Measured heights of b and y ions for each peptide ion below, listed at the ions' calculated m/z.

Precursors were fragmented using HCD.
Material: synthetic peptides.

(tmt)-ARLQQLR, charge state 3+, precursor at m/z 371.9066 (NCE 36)
175.119 100 y1
229.158 13 b2²⁺
285.700 4 b3²⁺
288.203 16 y2
301.207 18 b1
349.729 17 b4²⁺
407.256 4 y6²⁺
413.758 21 b5²⁺
416.262 21 y3
470.301 12 b6²⁺
544.320 18 y4
570.393 6 b3
657.404 14 y5
698.451 3 b4
826.510 3 b5

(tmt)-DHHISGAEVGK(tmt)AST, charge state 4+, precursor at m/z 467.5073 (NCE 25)
120.066 21 y1
207.098 12 y2
359.516 5 b8³⁺
392.538 2 b9³⁺
410.219 3 b5²⁺
411.546 6 b10³⁺
474.248 7 b7²⁺
530.632 77 b11³⁺
538.770 17 b8²⁺
554.311 100 b12³⁺
568.311 4 y10²⁺
583.321 43 b13³⁺
588.304 6 b9²⁺
616.815 4 b10²⁺
732.399 3 b4

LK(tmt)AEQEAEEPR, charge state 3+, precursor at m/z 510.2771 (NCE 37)
175.119 18 y1
236.178 3 b2²⁺
271.697 2 b3²⁺
272.172 100 y2
336.218 3 b4²⁺
400.247 2 b5²⁺
401.214 19 y3
471.349 80 b2
530.257 24 y4
542.386 39 b3
601.294 57 y5
671.429 26 b4
708.370 3 y10²⁺
730.337 48 y6
799.488 3 b5
858.395 29 y7
987.438 3 y8
1058.475 3 y9

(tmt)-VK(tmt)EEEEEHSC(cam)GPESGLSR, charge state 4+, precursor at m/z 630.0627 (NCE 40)
175.119 17 y1
262.151 4 y2
329.239 5 b1
343.752 3 b2²⁺
373.196 5 y7²⁺
375.235 2 y3
408.273 7 b3²⁺
432.257 10 y4
472.794 12 b4²⁺
490.261 18 b8³⁺
519.289 38 y5
537.316 26 b5²⁺
572.615 3 b10³⁺
591.622 6 b11³⁺
593.767 2 y11²⁺
601.837 62 b6²⁺
623.973 2 b12³⁺
648.331 13 y6
666.358 100 b7²⁺
734.888 9 b8²⁺
745.384 30 y7
778.404 5 b9²⁺
781.711 2 b17³⁺
802.405 46 y8
858.419 1 b10²⁺
886.930 2 b11²⁺
962.436 28 y9
1049.468 31 y10
1073.624 2 b5
1186.527 2 y11
1202.667 4 b6
1331.709 5 b7

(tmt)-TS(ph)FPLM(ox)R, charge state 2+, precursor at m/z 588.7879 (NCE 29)
175.119 94 y1
322.154 8 y2
331.218 33 b1
498.216 60 b2
532.291 100 y4
645.285 25 b3
679.360 79 y5
846.358 5 y6
855.422 24 b5
1002.457 11 b6